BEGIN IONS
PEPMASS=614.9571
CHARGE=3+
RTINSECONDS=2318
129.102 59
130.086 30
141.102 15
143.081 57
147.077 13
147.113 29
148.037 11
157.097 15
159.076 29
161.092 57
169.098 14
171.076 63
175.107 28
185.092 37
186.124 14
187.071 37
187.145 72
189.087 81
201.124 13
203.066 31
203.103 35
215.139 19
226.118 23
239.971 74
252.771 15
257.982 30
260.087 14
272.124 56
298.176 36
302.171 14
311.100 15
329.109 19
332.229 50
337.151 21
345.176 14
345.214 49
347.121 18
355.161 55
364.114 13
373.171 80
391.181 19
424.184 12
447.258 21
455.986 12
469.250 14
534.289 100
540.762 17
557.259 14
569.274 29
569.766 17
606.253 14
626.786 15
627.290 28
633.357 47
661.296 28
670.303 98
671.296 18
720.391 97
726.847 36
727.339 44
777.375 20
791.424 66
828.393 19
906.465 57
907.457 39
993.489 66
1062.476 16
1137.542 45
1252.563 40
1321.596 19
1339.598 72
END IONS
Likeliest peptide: STTTISDGSSDASVSDGKK
ID confidence: confident
Monoisotopic mass: 1841.8490 Da
Precursor error: +0.2 ppm
Intensity explained: 71%
Measured neutral mass: 1841.849 Da
Termini: one end was not made by the enzyme
Residues the ladder does not order: S1-T2, G17-K18
Peak annotations:
m/z 147.113: y1
m/z 332.229: y3
m/z 447.258: y4
m/z 534.289: y5
m/z 633.357: y6
m/z 720.391: y7
m/z 791.424: y8
m/z 906.465: y9
m/z 993.489: y10
m/z 540.762: y11²⁺
m/z 1137.542: y12
m/z 569.274: y12²⁺
m/z 1252.563: y13
m/z 626.786: y13²⁺
m/z 1339.598: y14
m/z 670.303: y14²⁺
m/z 726.847: y15²⁺
m/z 777.375: y16²⁺
m/z 189.087: b2
m/z 391.181: b4
m/z 129.102: y1-H2O
m/z 130.086: y1-NH3
m/z 1321.596: y14-H2O
m/z 661.296: y14-H2O²⁺
m/z 171.076: b2-H2O
m/z 272.124: b3-H2O
m/z 373.171: b4-H2O
m/z 161.092: a2
m/z 159.076: int(AS)
m/z 175.107: int(TT-CO)
m/z 185.092: int(TT-H2O)
m/z 186.124: int(GK)
m/z 187.071: int(DA)
m/z 187.145: int(TI-CO)
m/z 201.124: int(IS)
m/z 203.066: int(SD)
m/z 203.103: int(TT)
m/z 215.139: int(TI)
m/z 260.087: int(SDG)
m/z 302.171: int(TIS)
m/z 345.176: int(ASVS)
m/z 347.121: int(SDGS)

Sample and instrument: Sample organism: Arabidopsis thaliana. Conditions of this sample: material: seedlings; time: 8 days growth, 6 h biotin labelling; medium: liquid medium; extract: streptavidin-purified biotinylated proteins, on-bead trypsin digest. Digestion: trypsin. Instrument of acquisition: Q Exactive Plus.